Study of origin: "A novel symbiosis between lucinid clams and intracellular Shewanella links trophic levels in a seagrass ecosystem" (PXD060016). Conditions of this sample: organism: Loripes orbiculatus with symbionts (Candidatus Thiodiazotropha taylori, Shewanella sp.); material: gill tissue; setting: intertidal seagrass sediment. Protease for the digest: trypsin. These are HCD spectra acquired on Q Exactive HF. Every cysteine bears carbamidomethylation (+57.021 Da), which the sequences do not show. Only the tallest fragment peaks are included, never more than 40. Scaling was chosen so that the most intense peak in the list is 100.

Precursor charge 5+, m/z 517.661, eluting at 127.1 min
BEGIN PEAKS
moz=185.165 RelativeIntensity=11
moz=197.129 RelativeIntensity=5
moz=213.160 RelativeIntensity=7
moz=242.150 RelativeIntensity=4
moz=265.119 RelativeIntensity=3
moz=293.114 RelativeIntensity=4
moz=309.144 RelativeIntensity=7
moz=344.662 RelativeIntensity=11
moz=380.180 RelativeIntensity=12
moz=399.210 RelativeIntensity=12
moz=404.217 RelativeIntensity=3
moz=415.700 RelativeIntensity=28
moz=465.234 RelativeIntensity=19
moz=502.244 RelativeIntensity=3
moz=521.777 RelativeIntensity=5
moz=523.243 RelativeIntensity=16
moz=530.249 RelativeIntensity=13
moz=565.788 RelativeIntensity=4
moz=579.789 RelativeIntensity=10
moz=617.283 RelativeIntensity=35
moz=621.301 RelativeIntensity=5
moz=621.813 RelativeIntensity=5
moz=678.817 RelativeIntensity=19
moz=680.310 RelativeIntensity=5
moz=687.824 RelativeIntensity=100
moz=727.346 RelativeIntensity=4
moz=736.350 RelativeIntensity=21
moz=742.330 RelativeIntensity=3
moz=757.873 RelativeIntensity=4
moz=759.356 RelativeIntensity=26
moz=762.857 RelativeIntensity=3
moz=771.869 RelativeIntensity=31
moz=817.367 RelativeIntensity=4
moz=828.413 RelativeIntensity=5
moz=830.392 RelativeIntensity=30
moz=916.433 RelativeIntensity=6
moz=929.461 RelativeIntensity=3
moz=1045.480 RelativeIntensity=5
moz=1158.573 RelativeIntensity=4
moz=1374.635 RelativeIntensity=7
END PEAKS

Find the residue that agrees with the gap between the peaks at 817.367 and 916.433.
The distance between the peaks is 99.066, which fits the residue mass of valine (V), 99.068.

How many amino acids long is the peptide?
Number of residues: 23.

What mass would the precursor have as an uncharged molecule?
Mass (neutral) 2583.269 Da, computed as (m/z − 1.00728) × 5.

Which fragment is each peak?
{"399.21": "y(3)", "530.25": "y(4)", "617.28": "y(5)", "309.14": "y(5) 2+", "344.66": "y(6) 2+", "759.36": "y(7)", "380.18": "y(7) 2+", "830.39": "y(8)", "415.70": "y(8) 2+", "929.46": "y(9)", "465.23": "y(9) 2+", "521.78": "y(10) 2+", "404.22": "y(12) 3+", "293.11": "b(2)", "680.31": "b(5)", "817.37": "b(6)", "916.43": "b(7)", "1045.48": "b(8)", "523.24": "b(8) 2+", "1158.57": "b(9)", "579.79": "b(9) 2+", "1374.64": "b(11)", "687.82": "b(11) 2+", "736.35": "b(12) 2+", "771.87": "b(13) 2+", "828.41": "b(14) 2+", "742.33": "y(7)-NH3", "621.30": "b(10)-H2O 2+", "678.82": "b(11)-H2O 2+", "727.35": "b(12)-H2O 2+", "762.86": "b(13)-H2O 2+", "265.12": "a(2)", "185.17": "internal IV-CO", "213.16": "internal IV", "242.15": "internal VAA"}

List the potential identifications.
YELHHHVEITDPAIVAAASMSHR
Assignment confidence: 0.99

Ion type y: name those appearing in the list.
y3, y4, y5, y6, y7, y8, y9, y10 and y12.

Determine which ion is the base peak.
The ion b(11) 2+ gives the peak at m/z 687.824; it corresponds to the first 11 residues (YELHHHVEITD), charge 2+.

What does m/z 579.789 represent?
The ion observed at m/z 579.789 is b(9) 2+. It represents the first 9 residues (YELHHHVEI), charge 2+.